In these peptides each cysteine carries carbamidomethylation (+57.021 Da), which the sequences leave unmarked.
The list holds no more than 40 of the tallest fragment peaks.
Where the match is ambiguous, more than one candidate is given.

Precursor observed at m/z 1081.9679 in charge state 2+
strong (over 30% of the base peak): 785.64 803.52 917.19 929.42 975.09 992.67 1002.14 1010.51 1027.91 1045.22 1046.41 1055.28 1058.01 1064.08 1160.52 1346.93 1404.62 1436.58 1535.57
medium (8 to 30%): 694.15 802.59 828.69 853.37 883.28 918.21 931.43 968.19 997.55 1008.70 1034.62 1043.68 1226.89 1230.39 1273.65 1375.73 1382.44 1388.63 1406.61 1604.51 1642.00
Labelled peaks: 1045.22 (y9) | 1160.52 (y10 +D) | 1404.62 (y12 +DE) | 1535.57 (y13 +M) | 917.19 (y16(2+) +PEA) | 1230.39 (b11-17)
Suggested sequence: SENPEAMDEDEVDEIAEIK, probability 90%
Modified residues: none
Formula: C88H139N21O40S
Calculated mass: 2161.9209 Da
Precursor error: +0.2 ppm
Bond coverage: 5 of 18
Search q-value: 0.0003
From protein: Uncharacterized protein (KP509_14G014100, A0A8T2TAF8)
Protein positions: 722-740
Measured neutral mass: 2161.921 Da

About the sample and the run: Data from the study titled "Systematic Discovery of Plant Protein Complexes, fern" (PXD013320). Species of origin: Ceratopteris richardii. Experimental condition: run type: fraction series; material: frond extract; extract: native extract, size exclusion chromatography. Cleavage enzyme: trypsin. Source instrument: Orbitrap Fusion. Fragment m/z values are accurate only to about 0.5.